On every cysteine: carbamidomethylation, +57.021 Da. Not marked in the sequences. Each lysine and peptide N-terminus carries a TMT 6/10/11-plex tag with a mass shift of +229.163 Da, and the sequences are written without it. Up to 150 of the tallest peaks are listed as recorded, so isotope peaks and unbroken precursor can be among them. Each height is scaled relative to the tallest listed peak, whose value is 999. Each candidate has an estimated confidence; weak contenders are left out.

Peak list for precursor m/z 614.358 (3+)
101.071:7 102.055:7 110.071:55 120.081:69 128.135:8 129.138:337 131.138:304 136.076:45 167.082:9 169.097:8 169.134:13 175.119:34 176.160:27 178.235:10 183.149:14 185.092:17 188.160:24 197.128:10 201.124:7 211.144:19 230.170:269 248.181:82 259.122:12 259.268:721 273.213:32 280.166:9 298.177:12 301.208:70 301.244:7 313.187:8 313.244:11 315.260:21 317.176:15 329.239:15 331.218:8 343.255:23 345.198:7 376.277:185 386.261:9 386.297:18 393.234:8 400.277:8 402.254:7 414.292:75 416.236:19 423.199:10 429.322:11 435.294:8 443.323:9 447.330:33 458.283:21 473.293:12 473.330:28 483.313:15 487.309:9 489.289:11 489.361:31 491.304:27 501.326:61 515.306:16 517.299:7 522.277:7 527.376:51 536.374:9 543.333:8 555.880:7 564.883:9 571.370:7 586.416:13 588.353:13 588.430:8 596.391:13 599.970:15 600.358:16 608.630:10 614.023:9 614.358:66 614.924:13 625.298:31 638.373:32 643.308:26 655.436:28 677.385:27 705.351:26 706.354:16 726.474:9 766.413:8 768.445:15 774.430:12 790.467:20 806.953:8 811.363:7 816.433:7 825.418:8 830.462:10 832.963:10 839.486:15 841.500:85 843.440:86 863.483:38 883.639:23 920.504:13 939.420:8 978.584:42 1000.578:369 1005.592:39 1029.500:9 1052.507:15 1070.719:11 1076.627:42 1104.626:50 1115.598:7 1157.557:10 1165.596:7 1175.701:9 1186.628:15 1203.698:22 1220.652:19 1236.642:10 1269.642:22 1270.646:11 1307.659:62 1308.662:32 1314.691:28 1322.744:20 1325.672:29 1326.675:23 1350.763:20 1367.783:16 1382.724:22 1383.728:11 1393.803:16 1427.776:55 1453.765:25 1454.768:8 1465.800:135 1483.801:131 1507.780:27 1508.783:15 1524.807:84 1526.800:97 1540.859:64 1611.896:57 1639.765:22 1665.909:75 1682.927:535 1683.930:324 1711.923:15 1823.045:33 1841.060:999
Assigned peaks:
y1 +K	376.277
y2 +D	491.304
y3 +F	638.373
y7	978.584
y8 +D(+21.98)	1115.598
y9 +A	1186.628
y10 +Q	1314.691
y11 +L	1427.776
y12 +I	1540.859
b1 +A	301.208
b2 +I	414.292
b3 +L	527.376
b4 +Q	655.436
b5 +A	726.474
b6 +D(+21.98)	863.483
b7 +G	920.504
b9 +LA	1104.626
b10 +V	1203.698
b11 +F	1350.763
b12 +D	1465.800
y2-H2O	473.293
y5-H2O	790.467
a1	273.213
a2	386.297
a9	1076.627
a10	1175.701
p+++	614.358
p	1841.060
Imm-Q	101.071
Imm-F	120.081
intact tag	230.170
reporter	128.135
reporter	129.138
reporter	131.138
Rank 1: AILQADGLAVFDK with a sodium ion in place of a proton (+21.982 Da) (unlocalised)
ID confidence: strong, 90%
Protein: Spore germination protein KC (gerKC, P49941) | Residues: 223-235 | Species: Bacillus subtilis | Neutral mass: 1840.052 Da

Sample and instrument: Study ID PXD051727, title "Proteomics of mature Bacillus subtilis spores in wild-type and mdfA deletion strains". The sample was obtained from Bacillus subtilis PY79. The study asks how metabolic differentiation during sporulation, which depends on the mdfA (yjbA) gene, affects the proteome of mature Bacillus subtilis spores. Wild-type and mdfA deletion spores were labelled with two TMT10plex tags (129C and 130N), combined, and split into eight high-pH reversed-phase fractions. The protein sample was treated with trypsin for digestion. Mass spectrometer: Orbitrap Fusion.